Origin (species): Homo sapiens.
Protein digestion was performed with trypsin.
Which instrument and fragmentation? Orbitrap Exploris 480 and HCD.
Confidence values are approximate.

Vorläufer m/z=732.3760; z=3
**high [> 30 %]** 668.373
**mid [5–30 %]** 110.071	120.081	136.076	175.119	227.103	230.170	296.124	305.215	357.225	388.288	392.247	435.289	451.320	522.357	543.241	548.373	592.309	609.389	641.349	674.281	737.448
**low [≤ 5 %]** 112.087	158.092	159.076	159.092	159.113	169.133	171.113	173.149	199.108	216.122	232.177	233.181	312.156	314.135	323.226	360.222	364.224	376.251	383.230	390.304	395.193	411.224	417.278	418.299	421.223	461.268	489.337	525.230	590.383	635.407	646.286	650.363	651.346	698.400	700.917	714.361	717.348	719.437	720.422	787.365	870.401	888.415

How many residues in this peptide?
15 residues in total.

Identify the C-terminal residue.
Lysine, written K.

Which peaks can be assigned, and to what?
* 296.124 = int. PES-H2O
* 305.215 = whole tag
* 314.135 = int. PES
* 360.222 = y4-H2O++
* 392.247 = b1
* 451.320 = y1
* 522.357 = y2
* 525.230 = b2-H2O
* 543.241 = b2
* 609.389 = y3
* 646.286 = a3
* 674.281 = b3
* 719.437 = y4-H2O
* 720.422 = y4-NH3
* 737.448 = y4
* 787.365 = b4
* 870.401 = b5-H2O
* 888.415 = b5

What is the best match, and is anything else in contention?
  (tmtpro)-SC(triox)MLTGTPESVQSAK(tmtpro) (0.90)

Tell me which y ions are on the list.
y1, y2, y3 and y4.

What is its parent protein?
Far upstream element-binding protein 1 (FUBP1, Q96AE4), residues 147 to 161.

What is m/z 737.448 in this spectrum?
mz=737.448; ion=y4; description=the last 4 residues (QSAK), charge 1+